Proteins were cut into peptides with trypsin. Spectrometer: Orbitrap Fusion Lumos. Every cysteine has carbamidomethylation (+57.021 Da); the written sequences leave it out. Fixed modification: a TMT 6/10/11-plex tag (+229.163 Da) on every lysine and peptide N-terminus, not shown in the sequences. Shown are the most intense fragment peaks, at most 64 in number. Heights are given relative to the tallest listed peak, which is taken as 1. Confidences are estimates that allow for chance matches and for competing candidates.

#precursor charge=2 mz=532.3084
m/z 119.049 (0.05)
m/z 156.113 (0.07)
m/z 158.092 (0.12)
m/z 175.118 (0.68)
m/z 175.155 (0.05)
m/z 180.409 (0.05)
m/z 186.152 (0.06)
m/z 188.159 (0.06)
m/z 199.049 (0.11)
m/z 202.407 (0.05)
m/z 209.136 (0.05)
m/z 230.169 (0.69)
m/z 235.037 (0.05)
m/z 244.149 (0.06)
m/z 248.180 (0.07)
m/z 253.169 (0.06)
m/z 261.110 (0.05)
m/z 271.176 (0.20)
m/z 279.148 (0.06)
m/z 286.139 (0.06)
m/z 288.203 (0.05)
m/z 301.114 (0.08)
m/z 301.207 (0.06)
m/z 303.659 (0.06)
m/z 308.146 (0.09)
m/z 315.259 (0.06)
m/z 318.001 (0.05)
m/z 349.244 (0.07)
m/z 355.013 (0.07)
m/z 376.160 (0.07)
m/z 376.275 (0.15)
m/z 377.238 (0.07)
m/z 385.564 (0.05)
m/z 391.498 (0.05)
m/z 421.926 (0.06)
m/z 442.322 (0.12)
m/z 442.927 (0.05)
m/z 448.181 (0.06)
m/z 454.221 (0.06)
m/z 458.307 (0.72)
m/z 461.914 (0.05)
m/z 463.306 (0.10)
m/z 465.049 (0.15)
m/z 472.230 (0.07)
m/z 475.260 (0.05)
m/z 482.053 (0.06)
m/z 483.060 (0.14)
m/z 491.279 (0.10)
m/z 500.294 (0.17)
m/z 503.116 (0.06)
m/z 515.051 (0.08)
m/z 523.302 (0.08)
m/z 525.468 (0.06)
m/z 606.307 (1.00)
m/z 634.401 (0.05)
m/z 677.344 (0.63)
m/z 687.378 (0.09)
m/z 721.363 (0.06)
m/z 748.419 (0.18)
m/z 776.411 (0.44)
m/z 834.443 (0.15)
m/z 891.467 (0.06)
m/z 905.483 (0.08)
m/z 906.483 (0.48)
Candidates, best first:
* FNDAVIR (0.95)
Formula: C45[13C]4H79N12[15N]O13; Calculated mass: 1062.6025 Da; Error: -0.2 ppm; Explained intensity: 58%; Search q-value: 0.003; Order not shown by the fragments: none
Assigned peaks:
- y1+, 175.118
- y2+, 288.203
- y4+, 458.307
- y6+, 687.378
- b1+, 377.238
- b2+, 491.279
- b3+, 606.307
- b4+, 677.344
- b5+, 776.411
- y1-NH3+, 158.092
- y2-NH3+, 271.176
- a1+, 349.244
- a5+, 748.419
- p-H2O++, 523.302
- int DAV, 286.139
- int NDA, 301.114
- cleaved tag, 230.169